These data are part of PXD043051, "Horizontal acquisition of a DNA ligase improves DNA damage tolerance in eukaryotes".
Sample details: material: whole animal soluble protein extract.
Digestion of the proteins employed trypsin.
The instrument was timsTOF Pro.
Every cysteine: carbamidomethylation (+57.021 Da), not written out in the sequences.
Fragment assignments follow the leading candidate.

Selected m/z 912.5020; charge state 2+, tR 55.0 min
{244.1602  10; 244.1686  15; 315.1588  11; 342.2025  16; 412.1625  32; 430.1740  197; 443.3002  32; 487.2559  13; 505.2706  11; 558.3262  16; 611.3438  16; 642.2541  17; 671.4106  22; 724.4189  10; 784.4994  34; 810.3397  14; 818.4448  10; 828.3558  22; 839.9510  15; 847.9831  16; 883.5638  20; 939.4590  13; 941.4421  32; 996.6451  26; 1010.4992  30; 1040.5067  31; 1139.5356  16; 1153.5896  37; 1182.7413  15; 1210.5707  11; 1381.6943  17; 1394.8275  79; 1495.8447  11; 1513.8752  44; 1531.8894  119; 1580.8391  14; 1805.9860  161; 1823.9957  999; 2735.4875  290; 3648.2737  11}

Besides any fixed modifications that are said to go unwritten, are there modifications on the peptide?
Nope.

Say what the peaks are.
mz,ion
244.1686,y2
443.3002,y4
558.3262,y5
671.4106,y6
784.4994,y7
883.5638,y8
996.6451,y9
1182.7413,y11
1394.8275,y13
1531.8894,y14
847.9831,y15++
430.1740,b3
642.2541,b5
828.3558,b7
941.4421,b8
1040.5067,b9
1153.5896,b10
1381.6943,b12
1580.8391,b14
1513.8752,y14-H2O
412.1625,b3-H2O
810.3397,b7-H2O
1823.9957,p
342.2025,internal IID
611.3438,internal PDSVLV

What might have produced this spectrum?
EYHPDSVLVIIDAKPK
Confidence: 99%